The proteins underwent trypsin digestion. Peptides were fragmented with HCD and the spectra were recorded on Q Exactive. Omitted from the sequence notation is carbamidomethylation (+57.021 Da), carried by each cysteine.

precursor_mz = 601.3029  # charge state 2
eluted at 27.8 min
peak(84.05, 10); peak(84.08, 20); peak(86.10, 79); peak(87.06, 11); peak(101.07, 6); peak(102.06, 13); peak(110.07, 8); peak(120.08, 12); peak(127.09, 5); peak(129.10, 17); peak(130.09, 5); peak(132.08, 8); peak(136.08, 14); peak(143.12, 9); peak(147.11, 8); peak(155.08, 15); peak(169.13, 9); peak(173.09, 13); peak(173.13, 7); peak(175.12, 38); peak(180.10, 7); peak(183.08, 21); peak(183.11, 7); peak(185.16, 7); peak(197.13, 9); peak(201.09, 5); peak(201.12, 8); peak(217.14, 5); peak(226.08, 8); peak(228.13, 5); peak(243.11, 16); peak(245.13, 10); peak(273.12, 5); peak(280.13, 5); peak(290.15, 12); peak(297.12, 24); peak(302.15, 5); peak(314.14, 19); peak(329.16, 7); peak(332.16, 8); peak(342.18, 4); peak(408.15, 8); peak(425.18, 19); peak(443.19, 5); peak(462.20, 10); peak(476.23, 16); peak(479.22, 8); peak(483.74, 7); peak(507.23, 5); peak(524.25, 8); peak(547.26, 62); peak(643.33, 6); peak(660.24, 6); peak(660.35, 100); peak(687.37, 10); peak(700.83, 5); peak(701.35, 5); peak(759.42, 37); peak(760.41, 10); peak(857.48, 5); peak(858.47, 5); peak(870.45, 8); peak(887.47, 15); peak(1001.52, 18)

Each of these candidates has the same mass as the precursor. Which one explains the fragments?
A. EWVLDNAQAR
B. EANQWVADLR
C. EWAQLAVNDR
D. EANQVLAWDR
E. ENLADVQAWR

EANQVLAWDR, listed as D. Per candidate, the matched b and y ions number 1 for A, 6 for B, 3 for C, 10 for D and 1 for E.

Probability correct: 0.99
Identified fragments: 84.05: E-H2O immonium; 86.10: L/I immonium; 87.06: N immonium; 101.07: Q immonium; 102.06: a1; 173.09: a2; 175.12: y1; 183.08: b2-H2O; 201.09: b2; 228.13: internal QV; 243.11: internal NQ; 273.12: y2-NH3; 290.15: y2; 297.12: b3-H2O; 314.14: internal ANQ; 342.18: internal NQV; 425.18: b4-H2O; 443.19: b4; 476.23: y3; 524.25: b5-H2O; 547.26: y4; 643.33: y5-NH3; 660.35: y5; 759.42: y6; 870.45: y7-NH3; 887.47: y7; 1001.52: y8